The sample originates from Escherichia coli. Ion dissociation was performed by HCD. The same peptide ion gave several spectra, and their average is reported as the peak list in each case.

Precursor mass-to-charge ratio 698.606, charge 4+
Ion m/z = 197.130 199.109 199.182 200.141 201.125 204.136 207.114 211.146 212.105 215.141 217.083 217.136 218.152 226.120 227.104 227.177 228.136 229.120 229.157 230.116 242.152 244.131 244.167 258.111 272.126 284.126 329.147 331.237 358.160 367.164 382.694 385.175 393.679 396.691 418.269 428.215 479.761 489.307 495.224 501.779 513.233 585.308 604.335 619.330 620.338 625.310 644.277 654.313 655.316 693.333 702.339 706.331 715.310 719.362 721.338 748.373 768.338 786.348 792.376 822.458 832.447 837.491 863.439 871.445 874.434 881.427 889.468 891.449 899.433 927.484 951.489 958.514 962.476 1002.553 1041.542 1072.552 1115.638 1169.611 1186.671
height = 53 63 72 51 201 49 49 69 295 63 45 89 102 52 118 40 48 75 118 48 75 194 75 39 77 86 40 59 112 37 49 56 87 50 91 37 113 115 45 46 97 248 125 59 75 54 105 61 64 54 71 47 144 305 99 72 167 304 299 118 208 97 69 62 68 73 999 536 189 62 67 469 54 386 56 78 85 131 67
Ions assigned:
- 218.152: y2 +AK
- 331.237: y3 +I
- 418.269: y4 +S
- 489.307: y5 +A
- 604.335: y6 +D
- 719.362: y7 +D
- 832.447: y8 +L
- 889.468: y9 +G
- 1002.553: y10 +I
- 501.779: y10^2+
- 1115.638: y11 +I
- 1186.671: y12 +A
- 721.338: b6
- 792.376: b7 +A
- 396.691: b7^2+
- 891.449: b8 +V
- 702.339: b14^2+
- 200.141: y2-H2O
- 201.125: y2-NH3
- 693.333: b14-H2O^2+
- 863.439: a8
- 197.130: internal VP
- 199.109: internal PE-CO
- 199.182: internal II-CO
- 212.105: internal TGA-H2O
- 227.104: internal PE
- 227.177: internal II
- 229.120: internal LD
- 230.116: internal TGA
- 258.111: internal QE
- 284.126: internal PEG
- 329.147: internal QEA
- 385.175: internal PEGT
- 428.215: internal QEAV
- 513.233: internal PEGTGA
ID: GKFMQEAVPEGTGAMAAIIGLDDASIAK (0.99)
Modifications: none | Formula: C121H199N31O40S2 | Calculated mass: 2790.3932 Da | Backbone bonds with an ion: 15 of 27 | Stretches of unproven order: G1-E6, P9-A14, M15-A16, A27-K28